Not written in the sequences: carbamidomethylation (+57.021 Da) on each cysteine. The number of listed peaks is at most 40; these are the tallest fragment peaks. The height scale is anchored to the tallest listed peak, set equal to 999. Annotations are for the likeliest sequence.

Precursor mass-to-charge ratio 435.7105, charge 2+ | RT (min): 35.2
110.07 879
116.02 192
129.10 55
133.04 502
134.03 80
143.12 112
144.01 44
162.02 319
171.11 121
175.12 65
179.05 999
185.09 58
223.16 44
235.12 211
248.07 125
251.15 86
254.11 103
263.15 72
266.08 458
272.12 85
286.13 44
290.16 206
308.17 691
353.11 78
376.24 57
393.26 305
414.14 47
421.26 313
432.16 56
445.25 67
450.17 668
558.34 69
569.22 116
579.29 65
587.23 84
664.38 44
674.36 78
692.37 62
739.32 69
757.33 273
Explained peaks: 179.05 [y(1)], 110.07 [immonium H], 308.17 [internal GIH], 450.17 [y(4)], 133.04 [immonium C(cam)], 266.08 [y(2)], 421.26 [b(4)], 393.26 [a(4)], 757.33 [y(7)], 235.12 [internal HP], 248.07 [y(2)-18], 171.11 [b(2)], 569.22 [y(5)-18], 143.12 [a(2)], 254.11 [internal PSS-18], 251.15 [internal IH], 272.12 [internal PSS], 587.23 [y(5)], 353.11 [y(3)], 674.36 [b(7)-18], 739.32 [y(7)-18], 692.37 [b(7)], 185.09 [internal PS], 432.16 [y(4)-18], 223.16 [internal IH-28], 664.38 [a(7)]
Proposed sequence: LGIHPSSC 99%
Elemental formula: C36H59N11O12S | Precursor error: -0.1 ppm | Intensity explained: 83% | Protein match: L-lactate dehydrogenase B chain (LDHB, P07195) | Residues: 179-186 | Organism: Homo sapiens | Measured neutral mass: 869.406 Da | Order not shown by the fragments: none

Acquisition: Taxon: Homo sapiens. Fragmentation: HCD.